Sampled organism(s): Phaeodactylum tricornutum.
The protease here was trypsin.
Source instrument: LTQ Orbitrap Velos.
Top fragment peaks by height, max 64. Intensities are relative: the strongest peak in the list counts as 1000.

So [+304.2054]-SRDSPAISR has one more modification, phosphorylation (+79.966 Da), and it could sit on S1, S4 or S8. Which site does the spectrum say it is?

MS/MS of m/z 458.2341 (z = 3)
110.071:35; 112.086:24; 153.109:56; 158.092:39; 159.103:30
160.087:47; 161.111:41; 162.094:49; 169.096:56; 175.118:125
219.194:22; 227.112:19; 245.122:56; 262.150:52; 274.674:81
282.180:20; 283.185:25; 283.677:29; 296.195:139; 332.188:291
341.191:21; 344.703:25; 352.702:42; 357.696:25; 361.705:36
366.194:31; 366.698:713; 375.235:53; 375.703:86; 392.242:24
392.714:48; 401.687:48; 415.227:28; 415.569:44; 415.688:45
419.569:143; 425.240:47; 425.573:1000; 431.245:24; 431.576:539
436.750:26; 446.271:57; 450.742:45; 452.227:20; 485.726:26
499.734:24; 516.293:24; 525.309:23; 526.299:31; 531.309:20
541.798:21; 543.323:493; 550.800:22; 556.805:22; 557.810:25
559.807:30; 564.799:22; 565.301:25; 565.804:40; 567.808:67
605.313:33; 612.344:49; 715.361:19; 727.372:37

There is a fit between b2(2+) at 274.674, b3(2+) at 332.188 and b1 at 392.242 and S4, and none between b2(2+) at 274.674, b3(2+) at 332.188 and b1 at 392.242 and S1. Looking at y3 at 375.235, y4 at 446.271 and y5 at 543.323, the match is with S4, not with S8. It is on S4, making the peptide [+304.2054]-SRDS[+79.9663]PAISR.

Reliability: 99%
Assigned peaks:
y1 175.118
y2 262.150
y3 375.235
y4 446.271
y5 543.323
b1 392.242
b2(2+) 274.674
b3(2+) 332.188
b4(2+) 415.688
b6(2+) 499.734
y1-NH3 158.092
y2-NH3 245.122
y5-H2O 525.309
y5-NH3 526.299
y6-H3PO4 612.344
y7-H3PO4 727.372
b4-H3PO4(2+) 366.698
b5-H3PO4(2+) 415.227
b6-H3PO4(2+) 450.742
b8-H3PO4(2+) 550.800
precursor-H3PO4(3+) 425.573
precursor-H2O(3+) 452.227
int PA 169.096
int PAI 282.180
immonium R-NH3 112.086